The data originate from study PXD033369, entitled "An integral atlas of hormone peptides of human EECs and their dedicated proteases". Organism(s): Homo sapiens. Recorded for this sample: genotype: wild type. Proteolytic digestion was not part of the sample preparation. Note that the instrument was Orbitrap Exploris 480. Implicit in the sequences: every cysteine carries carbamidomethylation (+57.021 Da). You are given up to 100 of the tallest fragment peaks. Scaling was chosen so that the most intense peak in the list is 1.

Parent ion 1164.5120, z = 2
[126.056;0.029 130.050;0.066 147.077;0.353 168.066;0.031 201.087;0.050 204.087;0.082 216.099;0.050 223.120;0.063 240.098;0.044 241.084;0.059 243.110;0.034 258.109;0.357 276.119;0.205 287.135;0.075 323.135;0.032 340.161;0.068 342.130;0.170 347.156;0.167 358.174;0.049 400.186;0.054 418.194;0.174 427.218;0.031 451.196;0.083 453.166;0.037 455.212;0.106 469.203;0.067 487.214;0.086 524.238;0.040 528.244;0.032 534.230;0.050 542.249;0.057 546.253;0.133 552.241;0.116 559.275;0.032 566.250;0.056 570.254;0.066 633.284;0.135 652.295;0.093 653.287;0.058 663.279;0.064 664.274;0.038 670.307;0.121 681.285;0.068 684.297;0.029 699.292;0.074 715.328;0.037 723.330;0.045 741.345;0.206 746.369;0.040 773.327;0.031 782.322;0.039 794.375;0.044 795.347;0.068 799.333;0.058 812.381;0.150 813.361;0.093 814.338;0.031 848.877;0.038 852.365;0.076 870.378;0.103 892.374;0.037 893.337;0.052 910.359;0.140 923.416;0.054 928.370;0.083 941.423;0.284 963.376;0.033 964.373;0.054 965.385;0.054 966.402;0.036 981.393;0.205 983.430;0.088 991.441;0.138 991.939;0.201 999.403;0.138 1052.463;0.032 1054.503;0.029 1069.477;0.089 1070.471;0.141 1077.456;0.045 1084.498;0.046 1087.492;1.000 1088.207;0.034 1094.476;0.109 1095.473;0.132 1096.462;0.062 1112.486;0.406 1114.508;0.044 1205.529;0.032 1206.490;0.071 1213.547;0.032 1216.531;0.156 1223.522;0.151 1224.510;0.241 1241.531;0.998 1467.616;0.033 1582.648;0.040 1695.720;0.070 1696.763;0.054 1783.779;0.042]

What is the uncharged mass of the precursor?
2327.009 Da, which is the difference m/z − 1.00728 multiplied by 2.

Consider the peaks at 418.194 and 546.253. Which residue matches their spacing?
That is a gap of 128.059, so it matches glutamine (Q) (residue mass 128.059).

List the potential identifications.
EPNQTENDALEPEDLSQAAEQ
Assignment confidence: 99%

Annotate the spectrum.
- y1-NH3+, 130.050
- y1+, 147.077
- int. AE, 201.087
- int. SQ, 216.099
- int. NQ, 243.110
- y2-H2O+, 258.109
- y2+, 276.119
- int. SQA, 287.135
- b3-H2O+, 323.135
- int. PNQ, 340.161
- int. PED, 342.130
- y3+, 347.156
- int. SQAA, 358.174
- y4-H2O+, 400.186
- y4+, 418.194
- b4-H2O+, 451.196
- int. PEDL, 455.212
- b4+, 469.203
- y5-H2O+, 528.244
- int. PEDLS, 542.249
- y5+, 546.253
- b5-H2O+, 552.241
- b5+, 570.254
- y6+, 633.284
- int. PEDLSQ, 670.307
- b6-H2O+, 681.285
- int. PNQTEN, 684.297
- b6+, 699.292
- y7+, 746.369
- b8-H2O+, 910.359
- b8+, 928.370
- b9-H2O+, 981.393
- b9+, 999.403
- y10-H2O+, 1069.477
- y10-NH3+, 1070.471
- a10+, 1084.498
- y10+, 1087.492
- b10-H2O+, 1094.476
- b10-H2O+ isotope, 1095.473
- b10+, 1112.486
- y11+, 1216.531
- b11-H2O+, 1223.522
- b11-NH3+, 1224.510
- b11+, 1241.531
- b13+, 1467.616
- b14+, 1582.648
- b15+, 1695.720

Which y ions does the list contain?
y1, y2, y3, y4, y5, y6, y7, y10 and y11.

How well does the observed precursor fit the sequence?
The error is +2.5 ppm, given a calculated m/z of 1164.5091.

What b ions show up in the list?
b4, b5, b6, b8, b9, b10, b11, b13, b14 and b15.

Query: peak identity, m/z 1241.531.
m/z 1241.531 is due to b11+, that is, the first 11 residues (EPNQTENDALE), charge 1+.